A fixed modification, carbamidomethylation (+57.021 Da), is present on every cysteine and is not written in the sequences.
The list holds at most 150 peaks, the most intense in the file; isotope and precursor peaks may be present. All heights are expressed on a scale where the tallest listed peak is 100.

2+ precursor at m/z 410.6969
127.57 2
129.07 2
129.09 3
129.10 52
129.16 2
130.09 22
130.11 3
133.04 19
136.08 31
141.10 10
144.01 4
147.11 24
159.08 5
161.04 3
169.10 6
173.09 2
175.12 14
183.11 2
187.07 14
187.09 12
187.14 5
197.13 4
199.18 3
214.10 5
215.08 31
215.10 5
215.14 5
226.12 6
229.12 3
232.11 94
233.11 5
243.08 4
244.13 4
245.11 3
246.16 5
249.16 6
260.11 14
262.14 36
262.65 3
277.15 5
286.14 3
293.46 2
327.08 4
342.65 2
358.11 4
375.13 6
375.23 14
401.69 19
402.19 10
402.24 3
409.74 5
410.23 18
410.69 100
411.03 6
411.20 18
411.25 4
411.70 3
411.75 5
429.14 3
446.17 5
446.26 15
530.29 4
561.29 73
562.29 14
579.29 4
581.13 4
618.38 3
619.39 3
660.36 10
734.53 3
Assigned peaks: 147.11 y1 +K, 262.14 y2 +D, 375.23 y3 +L, 446.26 y4 +A, 561.29 y5 +D, 660.36 y6 +V, 260.11 b2 +CV, 375.13 b3 +D, 446.17 b4 +A, 129.10 y1-18, 130.09 y1-17, 244.13 y2-18, 245.11 y2-17, 133.04 a1, 232.11 a2, 401.69 precursor-18^2, 402.19 precursor-17^2, 159.08 internal-DA-28, 187.07 internal-DA, 215.10 internal-VD, 229.12 internal-LD, 286.14 internal-VDA, 130.11 y1-18 iso1, 233.11 a2 iso1, 562.29 y5 iso1
Sequence: CVDALDK (99%)
Modifications: only the fixed ones
Chemical formula: C33H57N9O13S
Error: -0.5 ppm
Share of listed intensity explained: 56%
Bond coverage: 6 of 6
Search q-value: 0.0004
From protein: Paxillin-B (paxB, Q8MML5)
Measured neutral mass: 819.379 Da

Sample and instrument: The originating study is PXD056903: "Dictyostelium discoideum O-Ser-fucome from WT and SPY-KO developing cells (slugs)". Material from Dictyostelium discoideum was analysed. Recorded for this sample: strain: AX3; genotype: wild type; treatment: immunoprecipitation with anti-O-Ser-fucose antibody; extract: anti-FOS immunoprecipitate. The proteins had been digested by trypsin. Acquisition details: instrument Q Exactive Plus, fragmentation HCD.